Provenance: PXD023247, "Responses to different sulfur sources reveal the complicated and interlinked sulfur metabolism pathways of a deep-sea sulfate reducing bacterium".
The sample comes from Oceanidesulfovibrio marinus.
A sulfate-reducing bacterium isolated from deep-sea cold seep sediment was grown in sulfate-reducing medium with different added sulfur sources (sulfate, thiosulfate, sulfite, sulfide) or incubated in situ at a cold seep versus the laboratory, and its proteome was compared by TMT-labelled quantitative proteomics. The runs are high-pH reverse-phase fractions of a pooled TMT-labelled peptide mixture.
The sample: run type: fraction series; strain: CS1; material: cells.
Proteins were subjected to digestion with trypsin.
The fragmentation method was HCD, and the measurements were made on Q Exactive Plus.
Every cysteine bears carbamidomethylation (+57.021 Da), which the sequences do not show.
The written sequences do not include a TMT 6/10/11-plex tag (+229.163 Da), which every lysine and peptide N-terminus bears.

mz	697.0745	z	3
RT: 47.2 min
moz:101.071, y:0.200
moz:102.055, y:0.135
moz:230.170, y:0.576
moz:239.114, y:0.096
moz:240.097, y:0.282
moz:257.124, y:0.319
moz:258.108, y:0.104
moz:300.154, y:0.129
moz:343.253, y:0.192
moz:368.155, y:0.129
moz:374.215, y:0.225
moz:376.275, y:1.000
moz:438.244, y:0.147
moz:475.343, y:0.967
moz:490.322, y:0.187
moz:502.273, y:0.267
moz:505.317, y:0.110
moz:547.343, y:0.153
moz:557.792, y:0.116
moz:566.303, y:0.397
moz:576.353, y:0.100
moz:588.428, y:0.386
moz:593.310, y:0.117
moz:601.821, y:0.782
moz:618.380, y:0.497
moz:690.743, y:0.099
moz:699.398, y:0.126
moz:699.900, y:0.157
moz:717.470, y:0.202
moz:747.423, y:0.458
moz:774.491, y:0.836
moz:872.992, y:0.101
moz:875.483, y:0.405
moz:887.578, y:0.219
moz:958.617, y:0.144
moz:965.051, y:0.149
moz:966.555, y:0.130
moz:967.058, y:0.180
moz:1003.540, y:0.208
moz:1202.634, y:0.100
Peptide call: FIGAEQQQALGEIVK, probability 98%
Formula: C89[13C]8H159N21[15N]2O27 | Mass error: +1.5 ppm | Explained intensity: 67% | Organism: Oceanidesulfovibrio marinus | Precursor neutral mass: 2088.202 Da | Stretches of unproven order: F1-I2
Marked peaks: {"376.275": "y1", "475.343": "y2", "774.491": "y5", "230.170": "tag ion", "618.380": "b4", "747.423": "b5", "875.483": "b6", "588.428": "y3", "257.124": "int(QQ)", "240.097": "int(EQ-H2O)", "887.578": "y6", "1003.540": "b7", "717.470": "y4", "101.071": "Q immonium", "490.322": "b2", "547.343": "b3", "958.617": "y7", "102.055": "E immonium", "300.154": "int(LGE)", "258.108": "int(EQ)", "1202.634": "b9"}